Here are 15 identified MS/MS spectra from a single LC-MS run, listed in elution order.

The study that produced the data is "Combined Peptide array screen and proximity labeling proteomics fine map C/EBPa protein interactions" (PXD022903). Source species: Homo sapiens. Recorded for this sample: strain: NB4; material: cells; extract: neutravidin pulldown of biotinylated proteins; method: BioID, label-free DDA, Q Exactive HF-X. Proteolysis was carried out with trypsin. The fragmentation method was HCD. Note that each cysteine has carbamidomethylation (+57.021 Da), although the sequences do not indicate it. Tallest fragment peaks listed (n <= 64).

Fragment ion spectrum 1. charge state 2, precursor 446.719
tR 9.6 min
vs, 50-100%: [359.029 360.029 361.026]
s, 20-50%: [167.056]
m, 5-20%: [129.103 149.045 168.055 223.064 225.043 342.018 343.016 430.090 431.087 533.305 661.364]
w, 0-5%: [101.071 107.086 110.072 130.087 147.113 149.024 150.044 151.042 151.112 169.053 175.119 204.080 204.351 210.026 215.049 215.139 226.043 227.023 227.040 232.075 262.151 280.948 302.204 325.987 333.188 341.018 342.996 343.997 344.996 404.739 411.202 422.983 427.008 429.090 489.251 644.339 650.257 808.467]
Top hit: ACQSLASR - very likely, 90%
Explained intensity: 8%; Taxon: Homo sapiens; Neutral mass: 891.423 Da
Matched peaks: y(1) at 175.119, y(2) at 262.151, y(3) at 333.188, y(5) at 533.305, y(6) at 661.364, y(7)^2+ at 411.202, b(2) at 232.075, y(6)-NH3 at 644.339, a(2) at 204.080, Imm-Q at 101.071

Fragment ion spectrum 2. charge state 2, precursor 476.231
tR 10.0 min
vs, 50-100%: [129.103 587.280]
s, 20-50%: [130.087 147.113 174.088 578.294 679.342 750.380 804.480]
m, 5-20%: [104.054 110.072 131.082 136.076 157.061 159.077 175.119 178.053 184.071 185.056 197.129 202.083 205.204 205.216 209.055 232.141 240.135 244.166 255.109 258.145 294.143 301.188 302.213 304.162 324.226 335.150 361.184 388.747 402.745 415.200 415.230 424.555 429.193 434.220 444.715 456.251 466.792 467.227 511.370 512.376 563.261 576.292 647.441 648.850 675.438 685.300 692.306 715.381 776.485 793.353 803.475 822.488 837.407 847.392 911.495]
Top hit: NSATYNGPK - near certain, 99%
Explained intensity: 42%; Neutral mass: 950.447 Da
Matched peaks: y(1) at 147.113, y(2) at 244.166, y(3) at 301.188, y(4) at 415.230, y(5) at 578.294, y(6) at 679.342, y(7) at 750.380, y(8) at 837.407, b(2) at 202.083, y(1)-H2O at 129.103, y(1)-NH3 at 130.087, b(2)-H2O at 184.071, b(2)-NH3 at 185.056, b(3)-H2O at 255.109, a(2) at 174.088, prec-H2O^2+ at 467.227, Imm-Y at 136.076

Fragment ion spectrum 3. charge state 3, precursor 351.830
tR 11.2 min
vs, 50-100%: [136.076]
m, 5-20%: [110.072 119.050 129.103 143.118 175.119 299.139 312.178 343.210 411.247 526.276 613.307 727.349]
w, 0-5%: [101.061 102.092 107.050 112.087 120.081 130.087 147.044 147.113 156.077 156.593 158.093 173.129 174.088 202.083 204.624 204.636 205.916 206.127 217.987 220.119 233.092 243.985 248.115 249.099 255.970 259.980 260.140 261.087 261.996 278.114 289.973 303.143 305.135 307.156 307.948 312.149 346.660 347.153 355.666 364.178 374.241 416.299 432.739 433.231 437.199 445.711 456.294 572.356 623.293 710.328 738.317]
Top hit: YYNSDVHR - near certain, 99%
Explained intensity: 61%; Taxon: Homo sapiens; Neutral mass: 1052.468 Da
Matched peaks: y(1) at 175.119, y(2) at 312.178, y(2)^2+ at 156.593, y(3) at 411.247, y(3)^2+ at 206.127, y(4) at 526.276, y(5) at 613.307, y(5)^2+ at 307.156, y(6) at 727.349, y(6)^2+ at 364.178, y(7)^2+ at 445.711, y(1)-NH3 at 158.093, y(6)-NH3 at 710.328, y(6)-NH3^2+ at 355.666, y(7)-NH3^2+ at 437.199, a(2) at 299.139, internal NS-CO at 174.088, internal NS at 202.083, internal YN at 278.114, Imm-H at 110.072, Imm-R-NH3 at 112.087, Imm-Y at 136.076

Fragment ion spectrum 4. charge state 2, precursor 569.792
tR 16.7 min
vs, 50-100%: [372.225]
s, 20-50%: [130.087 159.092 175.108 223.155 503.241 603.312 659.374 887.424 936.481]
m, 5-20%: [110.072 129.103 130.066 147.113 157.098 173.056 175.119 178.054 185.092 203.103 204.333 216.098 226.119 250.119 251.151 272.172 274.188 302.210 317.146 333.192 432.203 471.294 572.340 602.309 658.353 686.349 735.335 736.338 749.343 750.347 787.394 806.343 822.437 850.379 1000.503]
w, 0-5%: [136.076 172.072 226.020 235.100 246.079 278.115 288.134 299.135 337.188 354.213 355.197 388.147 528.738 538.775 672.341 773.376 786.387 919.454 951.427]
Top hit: TTNYSTVPQK - near certain, 99%
Explained intensity: 50%; Taxon: Homo sapiens; Neutral mass: 1137.569 Da
Matched peaks: y(1) at 147.113, y(3) at 372.225, y(4) at 471.294, y(5) at 572.340, y(6) at 659.374, y(7) at 822.437, y(8) at 936.481, b(2) at 203.103, b(3) at 317.146, y(1)-H2O at 129.103, y(1)-NH3 at 130.087, y(3)-H2O at 354.213, y(3)-NH3 at 355.197, y(8)-NH3 at 919.454, b(2)-H2O at 185.092, b(3)-H2O at 299.135, b(7)-H2O at 749.343, a(2) at 175.108, internal TN at 216.098, internal PQ at 226.119, internal NY-CO at 250.119, internal NY at 278.115, Imm-Y at 136.076

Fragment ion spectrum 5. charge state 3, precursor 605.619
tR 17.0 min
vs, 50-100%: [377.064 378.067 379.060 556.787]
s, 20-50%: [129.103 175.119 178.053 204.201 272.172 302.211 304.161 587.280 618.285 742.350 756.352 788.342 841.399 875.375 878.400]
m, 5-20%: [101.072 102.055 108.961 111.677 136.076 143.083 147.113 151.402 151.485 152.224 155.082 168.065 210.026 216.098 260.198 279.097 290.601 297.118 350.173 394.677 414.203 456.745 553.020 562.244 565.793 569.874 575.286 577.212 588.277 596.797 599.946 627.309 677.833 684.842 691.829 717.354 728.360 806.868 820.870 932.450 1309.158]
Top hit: RRPCEQISPEEEER - near certain, 99%
Explained intensity: 26%; Taxon: Homo sapiens; Neutral mass: 1813.835 Da
Matched peaks: y(1) at 175.119, y(2) at 304.161, y(4) at 562.244, y(6) at 788.342, y(6)^2+ at 394.677, y(7) at 875.375, b(5)^2+ at 350.173, b(6)^2+ at 414.203, b(10)^2+ at 627.309, b(11)^2+ at 691.829, b(12)^2+ at 756.352, b(13)^2+ at 820.870, prec-NH3^3+ at 599.946, Imm-Q at 101.072, Imm-E at 102.055

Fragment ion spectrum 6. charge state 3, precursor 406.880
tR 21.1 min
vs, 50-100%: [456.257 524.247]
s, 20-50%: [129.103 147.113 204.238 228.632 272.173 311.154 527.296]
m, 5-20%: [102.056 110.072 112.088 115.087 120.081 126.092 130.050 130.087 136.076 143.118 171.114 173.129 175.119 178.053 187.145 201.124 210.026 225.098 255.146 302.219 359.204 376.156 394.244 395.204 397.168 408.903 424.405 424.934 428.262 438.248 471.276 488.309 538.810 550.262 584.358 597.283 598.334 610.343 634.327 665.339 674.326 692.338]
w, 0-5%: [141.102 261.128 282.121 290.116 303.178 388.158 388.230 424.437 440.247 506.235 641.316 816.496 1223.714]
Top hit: SHGLEPAAPSPR - near certain, 99%
Explained intensity: 55%; Taxon: Homo sapiens; Neutral mass: 1217.618 Da
Matched peaks: y(1) at 175.119, y(2) at 272.173, y(3) at 359.204, y(4) at 456.257, y(4)^2+ at 228.632, y(5) at 527.296, y(6) at 598.334, b(2) at 225.098, b(3) at 282.121, b(4) at 395.204, b(5) at 524.247, b(6)^2+ at 311.154, b(7) at 692.338, y(2)-NH3 at 255.146, y(4)-H2O at 438.248, b(5)-H2O at 506.235, b(7)-H2O at 674.326, internal GL-CO at 143.118, internal GL at 171.114, Imm-E at 102.056, Imm-H at 110.072, Imm-R-NH3 at 112.088

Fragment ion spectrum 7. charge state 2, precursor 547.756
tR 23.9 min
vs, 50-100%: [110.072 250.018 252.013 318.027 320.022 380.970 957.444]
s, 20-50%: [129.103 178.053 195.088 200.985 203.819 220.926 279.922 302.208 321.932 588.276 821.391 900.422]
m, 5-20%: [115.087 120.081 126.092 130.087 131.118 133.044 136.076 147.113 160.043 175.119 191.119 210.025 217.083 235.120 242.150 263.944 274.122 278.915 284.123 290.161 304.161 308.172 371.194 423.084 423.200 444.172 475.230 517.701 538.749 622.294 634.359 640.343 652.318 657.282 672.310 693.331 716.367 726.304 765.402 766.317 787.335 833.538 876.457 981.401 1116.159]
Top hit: LCQAFENGR - very likely, 90%
Explained intensity: 10%; Taxon: Homo sapiens; Neutral mass: 1093.497 Da
Matched peaks: y(1) at 175.119, y(4) at 475.230, y(5) at 622.294, y(6) at 693.331, y(7) at 821.391, b(2) at 274.122, prec-H2O^2+ at 538.749, Imm-F at 120.081, Imm-C(cam) at 133.044

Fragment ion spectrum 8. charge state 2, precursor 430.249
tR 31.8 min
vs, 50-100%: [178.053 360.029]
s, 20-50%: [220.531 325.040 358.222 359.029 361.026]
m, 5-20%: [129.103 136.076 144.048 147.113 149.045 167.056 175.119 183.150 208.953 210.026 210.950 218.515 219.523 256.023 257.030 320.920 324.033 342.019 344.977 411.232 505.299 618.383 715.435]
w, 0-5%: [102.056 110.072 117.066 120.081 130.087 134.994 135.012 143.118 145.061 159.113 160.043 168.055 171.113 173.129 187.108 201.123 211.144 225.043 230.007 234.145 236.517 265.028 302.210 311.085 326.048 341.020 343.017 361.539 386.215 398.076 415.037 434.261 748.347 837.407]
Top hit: GSPLASISK - very likely, 90%
Explained intensity: 15%; Taxon: Homo sapiens; Neutral mass: 858.483 Da
Matched peaks: y(1) at 147.113, y(2) at 234.145, y(4) at 434.261, y(5) at 505.299, y(6) at 618.383, y(7) at 715.435, y(7)^2+ at 358.222, b(2) at 145.061, y(1)-H2O at 129.103, y(1)-NH3 at 130.087, a(2) at 117.066

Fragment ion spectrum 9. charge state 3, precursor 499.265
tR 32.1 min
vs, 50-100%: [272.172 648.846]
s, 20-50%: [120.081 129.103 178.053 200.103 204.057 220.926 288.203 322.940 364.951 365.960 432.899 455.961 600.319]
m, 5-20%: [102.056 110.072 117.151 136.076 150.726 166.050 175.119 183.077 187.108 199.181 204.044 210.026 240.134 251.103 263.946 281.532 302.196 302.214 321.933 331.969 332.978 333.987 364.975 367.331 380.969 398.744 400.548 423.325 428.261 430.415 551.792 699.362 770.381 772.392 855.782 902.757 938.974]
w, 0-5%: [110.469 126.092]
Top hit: AQPPQAFRGDGVPR - very likely, 90%
Explained intensity: 37%; Taxon: Homo sapiens; Neutral mass: 1494.773 Da
Matched peaks: y(1) at 175.119, y(2) at 272.172, y(4) at 428.261, y(10)^2+ at 551.792, y(11)^3+ at 400.548, y(12)^2+ at 648.846, y(12)^3+ at 432.899, b(2) at 200.103, b(2)-NH3 at 183.077, Imm-F at 120.081

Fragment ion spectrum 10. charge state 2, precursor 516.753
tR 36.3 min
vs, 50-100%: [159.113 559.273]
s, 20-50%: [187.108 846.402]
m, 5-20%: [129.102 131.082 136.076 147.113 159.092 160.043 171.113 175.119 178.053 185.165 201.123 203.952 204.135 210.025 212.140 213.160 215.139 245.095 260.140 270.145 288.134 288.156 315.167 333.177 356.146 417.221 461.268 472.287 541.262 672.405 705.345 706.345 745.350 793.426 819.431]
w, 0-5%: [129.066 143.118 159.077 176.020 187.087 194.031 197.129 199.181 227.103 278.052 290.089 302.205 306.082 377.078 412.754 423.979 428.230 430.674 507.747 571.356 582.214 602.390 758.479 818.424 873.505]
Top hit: SVTWPEEGK - near certain, 99%
Explained intensity: 60%; Taxon: Homo sapiens; Neutral mass: 1031.491 Da
Matched peaks: y(1) at 147.113, y(2) at 204.135, y(3) at 333.177, y(5) at 559.273, y(6) at 745.350, y(7) at 846.402, b(2) at 187.108, b(3) at 288.156, y(1)-H2O at 129.102, y(3)-H2O at 315.167, y(5)-H2O at 541.262, b(3)-H2O at 270.145, a(2) at 159.113, prec-H2O^2+ at 507.747, internal VT at 201.123, internal PE at 227.103, internal TW-CO at 260.140, internal TW at 288.134, internal PEE at 356.146, Imm-W at 159.092

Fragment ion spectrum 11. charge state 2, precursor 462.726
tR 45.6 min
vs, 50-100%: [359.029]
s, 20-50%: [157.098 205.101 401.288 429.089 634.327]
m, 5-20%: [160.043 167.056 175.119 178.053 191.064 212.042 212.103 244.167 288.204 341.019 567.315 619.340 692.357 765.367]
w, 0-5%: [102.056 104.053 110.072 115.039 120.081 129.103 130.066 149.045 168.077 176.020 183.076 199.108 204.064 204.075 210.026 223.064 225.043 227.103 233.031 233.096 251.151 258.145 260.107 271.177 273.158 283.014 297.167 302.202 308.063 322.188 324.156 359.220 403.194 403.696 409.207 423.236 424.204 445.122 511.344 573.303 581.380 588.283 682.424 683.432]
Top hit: TMPAAMFR - very likely, 85%
Explained intensity: 10%; Taxon: Homo sapiens; Neutral mass: 923.437 Da
Matched peaks: y(1) at 175.119, y(2) at 322.188, y(6) at 692.357, b(2) at 233.096, a(2) at 205.101, Imm-M at 104.053, Imm-F at 120.081

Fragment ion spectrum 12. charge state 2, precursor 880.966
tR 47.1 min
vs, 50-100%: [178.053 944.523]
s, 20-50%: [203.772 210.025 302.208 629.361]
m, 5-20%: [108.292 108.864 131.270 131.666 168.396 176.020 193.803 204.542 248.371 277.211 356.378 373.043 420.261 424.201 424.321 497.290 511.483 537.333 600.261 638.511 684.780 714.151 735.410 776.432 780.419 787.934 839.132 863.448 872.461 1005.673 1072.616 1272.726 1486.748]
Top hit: ADSNTTVKPAFPSGLQK - very likely, 90%
Explained intensity: 25%; Taxon: Homo sapiens; Neutral mass: 1759.917 Da
Matched peaks: y(6) at 629.361, y(7) at 776.432, y(9) at 944.523, y(10) at 1072.616, y(12) at 1272.726, y(15)^2+ at 787.934, b(15) at 1486.748, y(14)-H2O^2+ at 735.410, prec-NH3^2+ at 872.461

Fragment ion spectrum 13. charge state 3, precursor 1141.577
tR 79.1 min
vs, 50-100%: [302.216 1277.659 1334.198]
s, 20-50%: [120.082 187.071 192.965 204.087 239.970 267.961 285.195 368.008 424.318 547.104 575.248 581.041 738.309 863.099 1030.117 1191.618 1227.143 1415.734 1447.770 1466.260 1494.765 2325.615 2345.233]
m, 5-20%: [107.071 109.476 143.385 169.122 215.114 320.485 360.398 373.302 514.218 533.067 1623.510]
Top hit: GEFTGTYITAVTATSNEIKESPLHGTQNTINK - very likely, 90%
Explained intensity: 38%; Taxon: Gallus gallus; Neutral mass: 3421.709 Da
Matched peaks: y(22)^2+ at 1191.618, y(23)^2+ at 1227.143, y(24)^2+ at 1277.659, y(25)^2+ at 1334.198, y(26)^2+ at 1415.734, y(27)^2+ at 1466.260, y(28)^2+ at 1494.765, b(2) at 187.071, b(6)-H2O at 575.248, b(7)-H2O at 738.309, Imm-F at 120.082

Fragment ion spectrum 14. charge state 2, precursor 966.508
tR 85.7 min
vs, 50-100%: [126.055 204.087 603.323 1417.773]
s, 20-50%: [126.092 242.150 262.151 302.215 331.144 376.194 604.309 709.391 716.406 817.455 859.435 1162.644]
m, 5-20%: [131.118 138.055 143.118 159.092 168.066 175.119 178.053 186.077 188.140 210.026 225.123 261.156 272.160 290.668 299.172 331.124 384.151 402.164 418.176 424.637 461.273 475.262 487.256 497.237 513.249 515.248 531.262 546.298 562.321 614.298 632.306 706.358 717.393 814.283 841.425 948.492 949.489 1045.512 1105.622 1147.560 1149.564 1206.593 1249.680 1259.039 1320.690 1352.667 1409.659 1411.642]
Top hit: IQGSEPASGPLSVFTSLNK - near certain, 99%
Explained intensity: 24%; Taxon: Homo sapiens; Neutral mass: 1931.001 Da
Matched peaks: y(2) at 261.156, y(4) at 461.273, y(5) at 562.321, y(6) at 709.391, y(10) at 1105.622, y(11) at 1162.644, y(12) at 1249.680, y(14) at 1417.773, b(2) at 242.150, b(3) at 299.172, b(5) at 515.248, b(2)-NH3 at 225.123, b(5)-H2O at 497.237, b(13)-NH3 at 1206.593, internal QGSE at 402.164

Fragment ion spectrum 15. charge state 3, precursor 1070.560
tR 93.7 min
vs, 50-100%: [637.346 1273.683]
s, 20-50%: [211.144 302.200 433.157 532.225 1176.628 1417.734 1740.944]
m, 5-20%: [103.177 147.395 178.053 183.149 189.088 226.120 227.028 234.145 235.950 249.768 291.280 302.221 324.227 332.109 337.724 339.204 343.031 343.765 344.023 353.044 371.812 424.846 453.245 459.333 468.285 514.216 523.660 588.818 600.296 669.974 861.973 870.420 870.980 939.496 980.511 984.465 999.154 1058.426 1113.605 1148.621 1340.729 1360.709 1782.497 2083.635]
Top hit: TSEDVPQINPSTSLPLIGSPPVTSSQVMLSK - very likely, 90%
Explained intensity: 70%; Taxon: Homo sapiens; Neutral mass: 3208.658 Da
Matched peaks: y(2) at 234.145, y(9) at 980.511, y(11) at 1176.628, y(11)^2+ at 588.818, y(12) at 1273.683, y(12)^2+ at 637.346, y(13) at 1360.709, y(14) at 1417.734, y(17) at 1740.944, y(17)^2+ at 870.980, y(22)^2+ at 1113.605, b(2) at 189.088, b(4) at 433.157, b(5) at 532.225, b(8) at 870.420, b(9) at 984.465, y(17)-H2O^2+ at 861.973, b(5)-H2O at 514.216, internal LP-CO at 183.149, internal LP at 211.144, internal PQ at 226.120, internal LPL at 324.227, internal SED at 332.109, internal PQI at 339.204, internal PQIN at 453.245, internal PLIGS at 468.285, internal PVTSSQ at 600.296